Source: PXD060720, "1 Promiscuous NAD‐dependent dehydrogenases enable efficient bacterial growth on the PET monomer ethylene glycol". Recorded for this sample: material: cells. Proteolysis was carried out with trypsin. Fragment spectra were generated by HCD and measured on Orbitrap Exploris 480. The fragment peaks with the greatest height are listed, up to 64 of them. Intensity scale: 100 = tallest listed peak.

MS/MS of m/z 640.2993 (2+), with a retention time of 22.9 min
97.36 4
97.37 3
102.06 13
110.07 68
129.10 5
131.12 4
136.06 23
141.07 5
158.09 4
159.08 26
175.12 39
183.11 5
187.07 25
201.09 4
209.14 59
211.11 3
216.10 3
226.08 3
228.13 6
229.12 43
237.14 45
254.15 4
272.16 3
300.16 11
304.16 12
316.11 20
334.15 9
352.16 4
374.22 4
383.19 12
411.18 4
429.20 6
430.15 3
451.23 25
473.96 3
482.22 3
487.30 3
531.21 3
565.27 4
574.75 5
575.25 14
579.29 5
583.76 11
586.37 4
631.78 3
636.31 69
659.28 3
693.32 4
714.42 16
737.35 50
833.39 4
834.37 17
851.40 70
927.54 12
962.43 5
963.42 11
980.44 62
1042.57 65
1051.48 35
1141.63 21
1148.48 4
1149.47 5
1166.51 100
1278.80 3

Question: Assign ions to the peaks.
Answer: 102.06: immonium E; 141.07: internal TG-H2O; 158.09: y1-NH3; 159.08: internal TG; 175.12: y1; 187.07: internal N(deam)A; 201.09: internal AE; 211.11: b2-H2O; 216.10: internal NT; 229.12: b2; 272.16: a3; 300.16: b3; 304.16: y2; 316.11: internal N(deam)AE; 411.18: b4-H2O; 429.20: b4; 430.15: internal N(deam)AEN; 451.23: y3; 574.75: y10-H2O++; 575.25: y10-NH3++; 579.29: y4; 583.76: y10++; 636.31: y5; 737.35: y6; 833.39: y7-H2O; 834.37: y7-NH3; 851.40: y7; 962.43: y8-H2O; 963.42: y8-NH3; 980.44: y8; 1051.48: y9; 1149.47: y10-NH3; 1166.51: y10

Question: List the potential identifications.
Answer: IN(deam)AENTGQFER
Estimated confidence: secure, 99%